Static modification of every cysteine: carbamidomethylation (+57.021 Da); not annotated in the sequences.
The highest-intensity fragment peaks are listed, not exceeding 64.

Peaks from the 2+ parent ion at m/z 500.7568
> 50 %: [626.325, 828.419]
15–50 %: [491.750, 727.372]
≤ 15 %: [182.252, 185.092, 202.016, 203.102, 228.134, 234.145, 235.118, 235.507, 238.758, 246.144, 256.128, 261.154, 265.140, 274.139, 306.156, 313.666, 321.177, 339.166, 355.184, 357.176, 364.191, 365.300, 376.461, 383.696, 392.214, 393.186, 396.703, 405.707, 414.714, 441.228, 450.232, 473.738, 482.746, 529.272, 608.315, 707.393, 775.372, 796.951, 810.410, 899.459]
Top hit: TATTPHASSK
Estimated probability: 0.99
Modified residues: none
Calculated mass: 999.4985 Da
Share of listed intensity explained: 86%
Source protein: Cytochrome oxidase c assembly-domain-containing protein (CTHT_0044980, G0S990)
Protein positions: 25-34
Species: Chaetomium thermophilum
Fragment ions: 185.09 = int(TT-H2O), 203.10 = int(TT), 234.15 = y2, 235.12 = int(PH), 246.14 = a3, 256.13 = b3-H2O, 265.14 = y5++, 274.14 = b3, 306.16 = int(PHA), 313.67 = y6++, 321.18 = y3, 355.18 = y7-H2O++, 357.18 = b4-H2O, 364.19 = y7++, 392.21 = y4, 393.19 = int(PHAS), 405.71 = y8-H2O++, 414.71 = y8++, 441.23 = y9-H2O++, 450.23 = y9++, 491.75 = precursor-H2O++, 529.27 = y5, 608.32 = y6-H2O, 626.33 = y6, 727.37 = y7, 810.41 = y8-H2O, 828.42 = y8, 899.46 = y9

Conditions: Sample species: Thermochaetoides thermophila. The sample: material: purified mitochondrial complex I. The proteins were cleaved with trypsin. Spectra were recorded on Orbitrap Fusion Lumos using HCD fragmentation.